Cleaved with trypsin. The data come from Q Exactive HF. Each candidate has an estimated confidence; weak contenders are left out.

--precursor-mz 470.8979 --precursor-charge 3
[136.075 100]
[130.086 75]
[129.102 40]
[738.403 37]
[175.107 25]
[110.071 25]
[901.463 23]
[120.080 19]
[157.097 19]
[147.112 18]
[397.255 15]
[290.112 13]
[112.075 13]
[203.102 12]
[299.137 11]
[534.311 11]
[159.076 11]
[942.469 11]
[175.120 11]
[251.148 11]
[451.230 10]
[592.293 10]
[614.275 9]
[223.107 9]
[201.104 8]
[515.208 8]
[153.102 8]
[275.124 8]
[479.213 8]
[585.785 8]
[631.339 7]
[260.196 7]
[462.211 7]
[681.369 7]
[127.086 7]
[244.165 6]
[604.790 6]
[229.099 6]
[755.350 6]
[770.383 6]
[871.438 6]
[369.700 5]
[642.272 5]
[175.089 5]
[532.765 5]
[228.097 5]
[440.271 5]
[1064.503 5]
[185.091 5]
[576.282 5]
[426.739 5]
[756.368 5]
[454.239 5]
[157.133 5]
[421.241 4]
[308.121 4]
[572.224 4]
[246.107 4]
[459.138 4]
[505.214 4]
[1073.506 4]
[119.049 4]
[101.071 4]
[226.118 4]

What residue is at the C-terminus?
Lysine (K)

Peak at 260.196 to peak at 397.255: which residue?
They sit 137.059 apart, and that matches histidine (H) (residue mass 137.059).

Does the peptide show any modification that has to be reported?
No modifications to list.

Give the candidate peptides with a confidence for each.
TTGSYYGFHHLK
ID confidence: very strong

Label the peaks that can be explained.
immonium H at 110.07, immonium F at 120.08, y1-H2O at 129.10, y1-NH3 at 130.09, immonium Y at 136.08, y1 at 147.11, internal TG at 159.08, a2 at 175.11, b2-H2O at 185.09, b2 at 203.10, internal TGS-H2O at 228.10, internal TGS at 246.11, internal HL at 251.15, y2 at 260.20, internal HH at 275.12, internal GSY-H2O at 290.11, internal GSY at 308.12, y6²⁺ at 369.70, y3 at 397.26, y7²⁺ at 451.23, internal GFHH at 479.21, internal YGFH at 505.21, y8²⁺ at 532.77, y4 at 534.31, y9²⁺ at 576.28, y10²⁺ at 604.79, y6 at 738.40, y7 at 901.46

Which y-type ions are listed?
y1, y2, y3, y4, y6, y7, y8, y9 and y10.

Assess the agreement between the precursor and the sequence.
That is an error of -0.7 ppm, since the calculated m/z is 470.8982.